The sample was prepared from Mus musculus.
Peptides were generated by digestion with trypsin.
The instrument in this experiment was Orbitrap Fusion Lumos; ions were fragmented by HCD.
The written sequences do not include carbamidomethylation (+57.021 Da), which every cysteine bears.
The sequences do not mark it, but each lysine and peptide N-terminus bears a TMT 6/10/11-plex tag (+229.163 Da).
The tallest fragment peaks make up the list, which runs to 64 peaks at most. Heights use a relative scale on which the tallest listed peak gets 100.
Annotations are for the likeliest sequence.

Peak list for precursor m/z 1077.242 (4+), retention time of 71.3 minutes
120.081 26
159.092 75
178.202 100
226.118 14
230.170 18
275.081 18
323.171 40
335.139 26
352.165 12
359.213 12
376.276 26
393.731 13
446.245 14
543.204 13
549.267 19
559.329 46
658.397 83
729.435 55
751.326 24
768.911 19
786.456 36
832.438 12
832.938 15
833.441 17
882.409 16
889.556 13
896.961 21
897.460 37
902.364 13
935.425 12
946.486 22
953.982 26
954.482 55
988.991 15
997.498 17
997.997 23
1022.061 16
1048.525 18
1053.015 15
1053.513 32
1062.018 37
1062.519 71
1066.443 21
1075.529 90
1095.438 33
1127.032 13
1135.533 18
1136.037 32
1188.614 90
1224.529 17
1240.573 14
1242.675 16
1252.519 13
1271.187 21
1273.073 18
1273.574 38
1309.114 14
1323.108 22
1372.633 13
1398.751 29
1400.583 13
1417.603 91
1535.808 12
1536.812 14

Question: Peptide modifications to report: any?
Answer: Yes. To be listed: oxidation on M18.

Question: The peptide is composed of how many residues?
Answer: 36 residues.

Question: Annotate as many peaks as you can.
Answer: y2 (352.17) | y10 (1095.44) | y13 (1417.60) | b1 (359.21) | b2 (446.25) | b3 (559.33) | b4 (658.40) | b5 (729.44) | b6 (786.46) | b7 (946.49) | b8 (1075.53) | b9 (1188.61) | b11 (1398.75) | b12 (1535.81) | b13^2 (832.44) | b14^2 (896.96) | b15^2 (953.98) | b16^2 (997.50) | b17^2 (1062.02) | b18^2 (1135.53) | y13-NH3 (1400.58) | b16-NH3^2 (988.99) | b17-H2O^2 (1053.02) | b17-NH3^2 (1053.51) | b18-NH3^2 (1127.03) | internal PQ (226.12) | internal CN (275.08) | internal PPQ (323.17) | internal PESDN (543.20) | internal PPQPE (549.27) | imm(F) (120.08) | imm(W) (159.09) | tag ion (230.17) | b13^2 13C (832.94) | b13^2 13C2 (833.44) | b14^2 13C (897.46) | b15^2 13C (954.48) | b16^2 13C (998.00) | b17^2 13C (1062.52) | b18^2 13C (1136.04) | b12 13C (1536.81)

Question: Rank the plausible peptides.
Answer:
1) ESLVAGCELPLHQENSEM(+15.99)CNVVFPPQPESDNSGGWF: 0.99